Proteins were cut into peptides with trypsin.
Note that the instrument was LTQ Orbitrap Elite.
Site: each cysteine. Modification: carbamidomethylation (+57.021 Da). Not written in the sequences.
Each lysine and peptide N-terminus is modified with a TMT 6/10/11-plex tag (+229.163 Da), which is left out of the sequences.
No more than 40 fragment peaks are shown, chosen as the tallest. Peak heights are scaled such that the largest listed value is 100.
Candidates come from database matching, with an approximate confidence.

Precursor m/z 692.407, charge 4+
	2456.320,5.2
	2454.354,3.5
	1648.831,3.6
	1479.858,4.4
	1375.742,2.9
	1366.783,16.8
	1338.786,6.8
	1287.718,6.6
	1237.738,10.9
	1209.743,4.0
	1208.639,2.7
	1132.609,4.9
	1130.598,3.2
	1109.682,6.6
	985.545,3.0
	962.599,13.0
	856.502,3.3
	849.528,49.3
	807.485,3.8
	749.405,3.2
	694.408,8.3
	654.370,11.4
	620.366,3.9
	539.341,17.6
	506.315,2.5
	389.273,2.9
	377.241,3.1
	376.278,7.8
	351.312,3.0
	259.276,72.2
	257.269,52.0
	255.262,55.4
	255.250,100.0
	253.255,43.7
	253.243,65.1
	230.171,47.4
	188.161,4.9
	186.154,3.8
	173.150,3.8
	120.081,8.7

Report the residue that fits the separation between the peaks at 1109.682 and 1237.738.
Delta = 128.056; match: glutamine (Q) (residue mass 128.059).

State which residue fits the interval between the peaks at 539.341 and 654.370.
The two peaks differ by 115.029; this matches aspartate (D), residue mass 115.027.

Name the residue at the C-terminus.
It is lysine (K).

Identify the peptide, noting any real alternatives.
1) FKDIFQEIFEKDYK - confident

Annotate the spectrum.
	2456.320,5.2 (?)
	2454.354,3.5 (?)
	1648.831,3.6 (?)
	1479.858,4.4 (b(8)+)
	1375.742,2.9 (?)
	1366.783,16.8 (b(7)+)
	1338.786,6.8 (a(7)+)
	1287.718,6.6 (?)
	1237.738,10.9 (b(6)+)
	1209.743,4.0 (a(6)+)
	1208.639,2.7 (?)
	1132.609,4.9 (?)
	1130.598,3.2 (?)
	1109.682,6.6 (b(5)+)
	985.545,3.0 (?)
	962.599,13.0 (?)
	856.502,3.3 (?)
	849.528,49.3 (b(3)+)
	807.485,3.8 (?)
	749.405,3.2 (int FEKD)
	694.408,8.3 (?)
	654.370,11.4 (y(3)+)
	620.366,3.9 (?)
	539.341,17.6 (y(2)+)
	506.315,2.5 (y(4)++)
	389.273,2.9 (?)
	377.241,3.1 (b(1)+)
	376.278,7.8 (y(1)+)
	351.312,3.0 (?)
	259.276,72.2 (?)
	257.269,52.0 (?)
	255.262,55.4 (?)
	255.250,100.0 (?)
	253.255,43.7 (?)
	253.243,65.1 (?)
	230.171,47.4 (tag ion)
	188.161,4.9 (?)
	186.154,3.8 (?)
	173.150,3.8 (?)
	120.081,8.7 (Imm-F)